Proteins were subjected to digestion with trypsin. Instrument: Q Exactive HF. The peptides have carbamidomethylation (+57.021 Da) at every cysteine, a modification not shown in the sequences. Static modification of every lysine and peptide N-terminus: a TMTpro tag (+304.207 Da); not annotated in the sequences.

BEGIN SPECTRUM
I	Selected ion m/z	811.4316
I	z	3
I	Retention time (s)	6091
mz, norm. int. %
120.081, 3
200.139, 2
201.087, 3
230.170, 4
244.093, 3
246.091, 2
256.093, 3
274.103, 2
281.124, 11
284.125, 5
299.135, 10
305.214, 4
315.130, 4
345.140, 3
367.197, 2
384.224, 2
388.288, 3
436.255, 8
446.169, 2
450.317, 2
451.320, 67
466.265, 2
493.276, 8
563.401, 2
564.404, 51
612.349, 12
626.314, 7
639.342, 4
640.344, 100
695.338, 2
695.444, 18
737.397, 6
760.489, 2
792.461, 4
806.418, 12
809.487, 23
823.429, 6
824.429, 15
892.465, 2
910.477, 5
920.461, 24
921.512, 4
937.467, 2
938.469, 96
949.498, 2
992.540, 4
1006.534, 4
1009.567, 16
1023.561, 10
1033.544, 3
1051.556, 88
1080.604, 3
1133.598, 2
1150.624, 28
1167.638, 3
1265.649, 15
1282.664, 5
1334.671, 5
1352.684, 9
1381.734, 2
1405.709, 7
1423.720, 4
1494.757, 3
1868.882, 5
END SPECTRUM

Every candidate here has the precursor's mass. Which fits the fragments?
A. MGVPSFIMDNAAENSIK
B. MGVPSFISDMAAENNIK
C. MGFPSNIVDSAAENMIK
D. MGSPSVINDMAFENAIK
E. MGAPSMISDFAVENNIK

The answer is C. b and y ions that find a matching peak: 9 for A, 5 for B, 22 for C, 5 for D and 6 for E.

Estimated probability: 0.99
Ions assigned:
m/z 451.320: y1
m/z 564.404: y2
m/z 695.444: y3
m/z 809.487: y4
m/z 1009.567: y6
m/z 1080.604: y7
m/z 1167.638: y8
m/z 1282.664: y9
m/z 1381.734: y10
m/z 436.255: b1
m/z 493.276: b2
m/z 640.344: b3
m/z 737.397: b4
m/z 824.429: b5
m/z 938.469: b6
m/z 1051.556: b7
m/z 1150.624: b8
m/z 1265.649: b9
m/z 1352.684: b10
m/z 1423.720: b11
m/z 1494.757: b12
m/z 1868.882: b15
m/z 792.461: y4-NH3
m/z 992.540: y6-NH3
m/z 806.418: b5-H2O
m/z 920.461: b6-H2O
m/z 1033.544: b7-H2O
m/z 1133.598: b8-NH3
m/z 1334.671: b10-H2O
m/z 1405.709: b11-H2O
m/z 612.349: a3
m/z 910.477: a6
m/z 1023.561: a7
m/z 201.087: internal AE
m/z 244.093: internal EN
m/z 246.091: internal NM
m/z 256.093: internal DSA-H2O
m/z 274.103: internal DSA
m/z 281.124: internal PSN-H2O
m/z 299.135: internal PSN
m/z 315.130: internal AEN
m/z 345.140: internal DSAA
m/z 446.169: internal AENM
m/z 626.314: internal PSNIVD
m/z 120.081: imm F
m/z 305.214: intact tag